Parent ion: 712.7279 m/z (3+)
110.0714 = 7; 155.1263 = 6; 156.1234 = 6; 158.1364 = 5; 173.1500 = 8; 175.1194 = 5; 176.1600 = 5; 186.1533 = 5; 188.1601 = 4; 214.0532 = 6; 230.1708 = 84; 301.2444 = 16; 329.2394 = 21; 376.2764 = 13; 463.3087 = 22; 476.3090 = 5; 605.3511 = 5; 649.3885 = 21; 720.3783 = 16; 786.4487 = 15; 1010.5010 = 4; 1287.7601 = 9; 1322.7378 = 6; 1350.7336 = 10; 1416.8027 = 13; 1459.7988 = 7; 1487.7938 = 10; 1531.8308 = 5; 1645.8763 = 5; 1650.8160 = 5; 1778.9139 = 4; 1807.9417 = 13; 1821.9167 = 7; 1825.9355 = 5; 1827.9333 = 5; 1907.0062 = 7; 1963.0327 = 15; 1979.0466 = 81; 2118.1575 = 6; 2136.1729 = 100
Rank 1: [TMT6plex]-VFEDESGK[TMT6plex]HWSK[TMT6plex]
Posterior probability: 99%
Mods: a TMT 6/10/11-plex tag on the N-terminus, a TMT 6/10/11-plex tag on K8 and a TMT 6/10/11-plex tag on K12
Chemical formula: C89[13C]12H153N20[15N]3O27
Share of listed intensity explained: 67%
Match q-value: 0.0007
Protein match: D-aminoacyl-tRNA deacylase 1 (DTD1, Q8TEA8)
Residues: 54-65
Protein's organism: Homo sapiens
Precursor neutral mass: 2135.162 Da
Order not shown by the fragments: S6-K8
Fragment ions: parent = 2136.1729, whole tag = 230.1708, y2 = 463.3087, y3 = 649.3885, b1 = 329.2394, b4 = 720.3783, a1 = 301.2444, y4 = 786.4487, y8 = 1416.8027, y11 = 1807.9417, y1 = 376.2764, b9 = 1487.7938, b8 = 1350.7336, y7 = 1287.7601, H immonium = 110.0714, a9 = 1459.7988, a8 = 1322.7378, y9 = 1531.8308, b3 = 605.3511, b2 = 476.3090

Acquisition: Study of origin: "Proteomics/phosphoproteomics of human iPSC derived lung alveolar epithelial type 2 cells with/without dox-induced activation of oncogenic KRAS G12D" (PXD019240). Taxonomy: Homo sapiens. Sample details: strain: iPSC line with NKX2-1 GFP and SFTPC tdTomato reporters; material: iPSC-derived alveolar epithelial type 2 cells; genotype: doxycycline-inducible KRAS G12D in AAVS1; extract: whole proteome; tmt mix: doxycycline vs vehicle. Digest: trypsin. Instrument | Q Exactive HF-X. Peaks come from MaxQuant's processed lists, in which most multiply charged fragments are given as 1+.